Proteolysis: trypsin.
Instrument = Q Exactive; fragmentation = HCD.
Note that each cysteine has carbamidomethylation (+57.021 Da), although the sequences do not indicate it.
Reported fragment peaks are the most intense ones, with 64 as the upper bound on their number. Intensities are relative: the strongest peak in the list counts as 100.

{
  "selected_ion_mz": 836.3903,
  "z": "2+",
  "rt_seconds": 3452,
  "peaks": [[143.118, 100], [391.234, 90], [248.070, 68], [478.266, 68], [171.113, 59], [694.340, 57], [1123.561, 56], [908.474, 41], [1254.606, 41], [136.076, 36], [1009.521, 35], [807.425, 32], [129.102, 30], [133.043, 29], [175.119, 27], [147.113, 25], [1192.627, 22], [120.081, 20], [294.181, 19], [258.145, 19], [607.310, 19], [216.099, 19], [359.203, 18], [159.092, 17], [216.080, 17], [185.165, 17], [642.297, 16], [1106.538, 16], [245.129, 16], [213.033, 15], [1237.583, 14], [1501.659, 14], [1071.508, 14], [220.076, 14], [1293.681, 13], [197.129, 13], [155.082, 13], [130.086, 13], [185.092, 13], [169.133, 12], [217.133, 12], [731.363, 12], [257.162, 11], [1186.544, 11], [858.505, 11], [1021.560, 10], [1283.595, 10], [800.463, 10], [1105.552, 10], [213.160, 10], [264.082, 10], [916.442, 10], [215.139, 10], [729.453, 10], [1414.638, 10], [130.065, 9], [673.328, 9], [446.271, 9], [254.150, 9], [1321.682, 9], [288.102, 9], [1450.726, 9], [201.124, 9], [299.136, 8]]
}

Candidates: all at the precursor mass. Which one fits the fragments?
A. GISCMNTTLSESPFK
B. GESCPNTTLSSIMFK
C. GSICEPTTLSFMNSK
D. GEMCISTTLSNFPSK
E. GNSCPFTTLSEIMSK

Result: A, GISCMNTTLSESPFK. Matching b and y ions: 15 for A, 2 for B, 4 for C, 2 for D and 7 for E.

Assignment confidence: 99%
Fragment annotation: {"imm F": 120.081, "y1-H2O": 129.102, "y1-NH3": 130.086, "imm C(cam)": 133.043, "a2": 143.118, "y1": 147.113, "b2": 171.113, "internal-SP": 185.092, "internal-TL-H2O": 197.129, "internal-IS": 201.124, "internal-TL": 215.139, "internal-NT": 216.099, "internal-PF-CO": 217.133, "internal-SC-CO": 220.076, "internal-PF": 245.129, "internal-SC": 248.070, "b3": 258.145, "y2": 294.181, "y3": 391.234, "y4": 478.266, "y5": 607.310, "y6": 694.340, "y7": 807.425, "y8": 908.474, "y9": 1009.521, "y10-H2O": 1105.552, "y10-NH3": 1106.538, "y10": 1123.561, "y11-NH3": 1237.583, "y11": 1254.606, "y12": 1414.638, "y13": 1501.659}